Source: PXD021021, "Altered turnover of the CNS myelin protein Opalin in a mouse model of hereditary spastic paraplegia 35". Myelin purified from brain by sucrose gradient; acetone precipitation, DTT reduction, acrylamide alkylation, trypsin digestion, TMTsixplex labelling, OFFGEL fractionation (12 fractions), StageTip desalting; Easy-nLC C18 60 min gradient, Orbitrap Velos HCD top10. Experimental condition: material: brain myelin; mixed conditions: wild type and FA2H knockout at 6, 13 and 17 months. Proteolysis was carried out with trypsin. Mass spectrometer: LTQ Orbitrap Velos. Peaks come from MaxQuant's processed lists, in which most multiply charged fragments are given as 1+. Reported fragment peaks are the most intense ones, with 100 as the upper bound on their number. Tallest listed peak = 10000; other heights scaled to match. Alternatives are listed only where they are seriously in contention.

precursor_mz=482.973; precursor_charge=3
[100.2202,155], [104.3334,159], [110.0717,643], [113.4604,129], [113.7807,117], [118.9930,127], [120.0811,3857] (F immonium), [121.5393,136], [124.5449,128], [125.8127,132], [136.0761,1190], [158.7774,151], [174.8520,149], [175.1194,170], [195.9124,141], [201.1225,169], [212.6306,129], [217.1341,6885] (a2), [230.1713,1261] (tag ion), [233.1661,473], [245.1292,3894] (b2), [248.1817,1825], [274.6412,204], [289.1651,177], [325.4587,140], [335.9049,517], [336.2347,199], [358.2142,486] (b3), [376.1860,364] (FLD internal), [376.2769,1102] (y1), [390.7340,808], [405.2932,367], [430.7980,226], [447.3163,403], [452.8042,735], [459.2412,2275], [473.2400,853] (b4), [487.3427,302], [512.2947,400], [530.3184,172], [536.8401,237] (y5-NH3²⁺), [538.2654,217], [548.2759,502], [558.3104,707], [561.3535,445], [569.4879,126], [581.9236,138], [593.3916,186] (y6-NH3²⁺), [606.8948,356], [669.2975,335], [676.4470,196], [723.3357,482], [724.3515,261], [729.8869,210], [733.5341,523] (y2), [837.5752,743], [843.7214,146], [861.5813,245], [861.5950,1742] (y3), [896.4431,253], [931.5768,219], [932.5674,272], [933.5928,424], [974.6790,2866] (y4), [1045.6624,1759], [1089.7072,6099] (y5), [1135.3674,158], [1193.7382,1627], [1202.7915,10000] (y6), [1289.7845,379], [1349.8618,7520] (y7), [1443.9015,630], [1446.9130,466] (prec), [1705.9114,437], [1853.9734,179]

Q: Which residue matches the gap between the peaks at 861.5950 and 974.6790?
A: The step is 113.0840; leucine or isoleucine (L/I) has residue mass 113.0841 and matches it.

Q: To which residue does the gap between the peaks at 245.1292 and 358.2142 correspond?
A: gap=113.0850; residue=leucine or isoleucine (L/I); residue mass=113.0841

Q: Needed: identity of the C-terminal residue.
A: That is lysine (K).

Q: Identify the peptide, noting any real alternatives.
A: {"PFLDIQK[TMT6plex]K[TMT6plex]": "99%"}